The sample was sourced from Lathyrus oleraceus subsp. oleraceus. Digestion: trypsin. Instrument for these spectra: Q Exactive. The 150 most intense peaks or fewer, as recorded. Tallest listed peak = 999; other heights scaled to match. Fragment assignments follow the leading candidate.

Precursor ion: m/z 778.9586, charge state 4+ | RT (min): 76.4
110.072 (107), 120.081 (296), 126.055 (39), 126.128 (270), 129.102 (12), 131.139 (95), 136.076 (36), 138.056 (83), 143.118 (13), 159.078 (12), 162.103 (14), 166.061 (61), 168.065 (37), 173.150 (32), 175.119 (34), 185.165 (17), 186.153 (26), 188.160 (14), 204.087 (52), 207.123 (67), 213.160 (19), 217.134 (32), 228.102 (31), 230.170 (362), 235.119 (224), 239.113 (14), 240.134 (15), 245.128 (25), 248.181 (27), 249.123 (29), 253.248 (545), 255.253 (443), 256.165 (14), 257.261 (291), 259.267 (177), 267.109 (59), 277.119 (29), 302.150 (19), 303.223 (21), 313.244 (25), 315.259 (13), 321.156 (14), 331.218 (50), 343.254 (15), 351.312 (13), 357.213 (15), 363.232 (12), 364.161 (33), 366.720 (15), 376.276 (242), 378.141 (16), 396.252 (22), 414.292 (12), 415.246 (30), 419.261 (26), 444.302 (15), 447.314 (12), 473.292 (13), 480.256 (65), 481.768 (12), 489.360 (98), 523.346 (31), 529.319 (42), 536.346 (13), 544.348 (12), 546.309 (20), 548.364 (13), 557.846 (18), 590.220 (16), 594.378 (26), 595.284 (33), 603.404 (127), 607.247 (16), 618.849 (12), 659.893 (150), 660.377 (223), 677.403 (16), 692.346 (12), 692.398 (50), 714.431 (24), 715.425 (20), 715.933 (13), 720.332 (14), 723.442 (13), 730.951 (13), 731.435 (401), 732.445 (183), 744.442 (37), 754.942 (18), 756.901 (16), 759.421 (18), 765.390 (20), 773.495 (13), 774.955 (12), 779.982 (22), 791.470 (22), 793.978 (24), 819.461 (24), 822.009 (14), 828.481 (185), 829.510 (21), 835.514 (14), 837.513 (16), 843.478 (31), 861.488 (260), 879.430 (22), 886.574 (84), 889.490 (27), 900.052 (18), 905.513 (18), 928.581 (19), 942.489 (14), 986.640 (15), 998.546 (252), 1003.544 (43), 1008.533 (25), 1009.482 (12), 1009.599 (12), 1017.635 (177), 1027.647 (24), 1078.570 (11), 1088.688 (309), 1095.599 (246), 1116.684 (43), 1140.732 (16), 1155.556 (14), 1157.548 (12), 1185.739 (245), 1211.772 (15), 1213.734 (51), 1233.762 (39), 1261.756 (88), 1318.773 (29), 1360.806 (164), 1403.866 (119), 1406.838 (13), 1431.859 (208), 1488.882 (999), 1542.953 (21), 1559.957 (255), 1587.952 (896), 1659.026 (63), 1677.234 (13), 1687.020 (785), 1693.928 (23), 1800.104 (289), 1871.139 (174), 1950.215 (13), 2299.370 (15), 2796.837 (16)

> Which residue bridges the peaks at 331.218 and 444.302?
The difference is 113.084, which corresponds to leucine or isoleucine (L/I), residue mass 113.084.

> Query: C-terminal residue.
That is lysine (K).

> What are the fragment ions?
- y(1), 376.276
- y(2), 489.360
- y(3), 603.404
- y(5), 861.488
- y(6), 998.546
- y(7), 1095.599
- b(1), 331.218
- b(2), 444.302
- b(4), 660.377
- b(5), 1017.635
- b(6)^2+, 557.846
- b(7), 1261.756
- b(8), 1318.773
- b(8)^2+, 659.893
- b(9), 1431.859
- b(10), 1488.882
- b(11), 1587.952
- b(12), 1687.020
- b(13), 1800.104
- b(14), 1871.139
- b(15)^2+, 1009.599
- y(4)-H2O, 714.431
- y(4)-NH3, 715.425
- y(5)-H2O, 843.478
- y(7)-NH3, 1078.570
- a(1), 303.223
- a(7), 1233.762
- a(9), 1403.866
- a(11), 1559.957
- a(12), 1659.026
- internal-VL-CO, 185.165
- internal-PH-CO, 207.123
- internal-VL, 213.160
- internal-PF-CO, 217.134
- internal-PH, 235.119
- internal-HE-CO, 239.113
- internal-PF, 245.128
- internal-GVV, 256.165
- internal-HE, 267.109
- internal-PFG, 302.150
- internal-PHE, 364.161
- internal-DK[TMT6plex], 473.292
- internal-PHEEN, 607.247
- internal-PHEENL, 720.332
- H immonium, 110.072
- F immonium, 120.081
- cleaved tag, 230.170
- tag reporter, 126.128
- tag reporter, 131.139

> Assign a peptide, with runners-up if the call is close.
#1 [TMT6plex]-TLTDK[TMT6plex]PFGIGVVLAFPHEENLK[TMT6plex]: 0.99

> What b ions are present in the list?
b1, b2, b4, b5, b6, b7, b8, b9, b10, b11, b12, b13, b14 and b15.